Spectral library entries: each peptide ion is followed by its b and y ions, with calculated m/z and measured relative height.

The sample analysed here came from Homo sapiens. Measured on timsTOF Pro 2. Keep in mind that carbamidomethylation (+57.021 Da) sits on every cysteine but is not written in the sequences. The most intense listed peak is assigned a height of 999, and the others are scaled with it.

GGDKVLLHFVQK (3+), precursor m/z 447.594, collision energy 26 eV
* 329.687=999 = y5++
* 342.208=579 = b7++
* 358.172=231 = b4
* 386.229=463 = y6++
* 410.737=747 = b8++
* 457.241=315 = b5
* 484.272=379 = b9++
* 492.305=263 = y8++
* 521.308=231 = y4
* 570.325=484 = b6
* 658.367=789 = y5
* 683.409=610 = b7
* 771.451=158 = y6
* 820.468=263 = b8

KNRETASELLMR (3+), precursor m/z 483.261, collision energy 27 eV
* 306.159=579 = y2
* 315.172=488 = b5++
* 350.690=999 = b6++
* 394.206=647 = b7++
* 399.246=601 = b3
* 410.223=601 = y7++
* 419.243=829 = y3
* 458.728=488 = b8++
* 515.270=329 = b9++
* 532.328=749 = y4
* 571.812=284 = b10++
* 603.319=624 = y10++
* 629.337=238 = b5
* 660.340=726 = y11++
* 661.370=601 = y5
* 700.374=295 = b6
* 748.402=590 = y6
* 787.406=261 = b7
* 819.439=114 = y7
* 916.448=114 = b8
* 1142.616=511 = b10

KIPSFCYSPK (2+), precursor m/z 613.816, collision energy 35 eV
* 242.186=158 = b2
* 244.166=341 = y2
* 331.198=402 = y3
* 494.261=487 = y4
* 654.292=621 = y5
* 733.370=609 = b6
* 801.360=755 = y6
* 888.392=414 = y7
* 985.445=999 = y8
* 1098.529=244 = y9

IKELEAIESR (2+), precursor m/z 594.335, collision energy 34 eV
* 242.186=632 = b2
* 262.151=619 = y2
* 371.229=797 = b3
* 391.194=152 = y3
* 484.313=291 = b4
* 504.278=455 = y4
* 575.315=999 = y5
* 684.393=417 = b6
* 704.357=721 = y6
* 817.441=569 = y7
* 926.519=316 = b8
* 946.484=759 = y8
* 1074.579=190 = y9

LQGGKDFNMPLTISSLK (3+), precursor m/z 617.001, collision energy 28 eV
* 242.150=127 = b2
* 299.171=157 = b3
* 347.229=416 = y3
* 429.768=350 = y8++
* 430.717=411 = b8++
* 434.261=107 = y4
* 484.288=51 = b5
* 495.289=172 = y9++
* 496.237=127 = b9++
* 544.763=249 = b10++
* 547.345=188 = y5
* 599.315=152 = b6
* 601.305=122 = b11++
* 648.393=675 = y6
* 683.358=107 = y12++
* 746.383=193 = b7
* 747.405=137 = y13++
* 761.477=132 = y7
* 804.427=254 = y15++
* 858.529=999 = y8
* 860.426=274 = b8
* 868.456=162 = y16++
* 989.570=172 = y9
* 991.467=213 = b9
* 1103.613=51 = y10
* 1250.681=177 = y11
* 1365.708=51 = y12

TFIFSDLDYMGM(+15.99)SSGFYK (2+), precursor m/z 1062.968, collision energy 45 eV
* 249.123=255 = b2
* 310.176=808 = y2
* 362.207=617 = b3
* 509.276=999 = b4
* 514.266=106 = y4
* 596.308=266 = b5
* 601.298=691 = y5
* 688.330=159 = y6
* 711.335=606 = b6
* 824.419=287 = b7
* 835.365=351 = y7
* 892.387=617 = y8
* 939.446=138 = b8
* 1023.427=244 = y9
* 1186.491=276 = y10
* 1301.518=117 = y11
* 1414.602=659 = y12
* 1529.629=563 = y13
* 1616.661=106 = y14

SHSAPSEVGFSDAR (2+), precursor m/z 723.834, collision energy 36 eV
* 225.098=999 = b2
* 246.156=180 = y2
* 312.130=563 = b3
* 383.167=285 = b4
* 480.220=165 = b5
* 696.295=90 = b7
* 751.373=98 = y7
* 795.363=323 = b8
* 852.385=75 = b9
* 967.448=75 = y9
* 1064.501=834 = y10
* 1135.538=796 = y11
* 1201.512=75 = b12
* 1222.570=413 = y12

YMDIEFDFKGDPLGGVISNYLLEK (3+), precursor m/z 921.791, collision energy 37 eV
* 276.155=247 = y2
* 295.111=219 = b2
* 410.138=999 = b3
* 502.324=599 = y4
* 523.222=304 = b4
* 652.265=95 = b5
* 681.290=657 = b11++
* 701.901=485 = y13++
* 786.358=485 = b13++
* 787.925=476 = y15++
* 799.333=95 = b6
* 866.462=266 = y7
* 892.914=304 = b16++
* 925.507=95 = y17++
* 949.456=352 = b17++
* 979.546=105 = y8
* 983.020=228 = y18++
* 1056.554=295 = y19++
* 1078.614=95 = y9
* 1121.076=818 = y20++
* 1135.636=95 = y10
* 1177.618=238 = y21++
* 1189.523=114 = b9
* 1192.657=485 = y11
* 1235.131=219 = y22++
* 1305.741=276 = y12
* 1361.572=105 = b11
* 1402.794=228 = y13

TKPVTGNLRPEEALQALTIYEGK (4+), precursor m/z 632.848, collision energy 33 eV
* 204.134=999 = y2
* 230.150=567 = b2
* 333.177=176 = y3
* 406.237=280 = b8++
* 496.240=927 = y4
* 584.340=392 = b6
* 597.336=200 = b11++
* 609.324=184 = y5
* 661.857=695 = b12++
* 697.375=559 = b13++
* 698.383=176 = b7
* 710.372=655 = y6
* 753.917=248 = b14++
* 823.456=424 = y7
* 853.465=352 = b16++
* 859.460=96 = y15++
* 894.493=160 = y8
* 960.531=80 = b18++
* 1022.552=328 = y9
* 1052.058=304 = y19++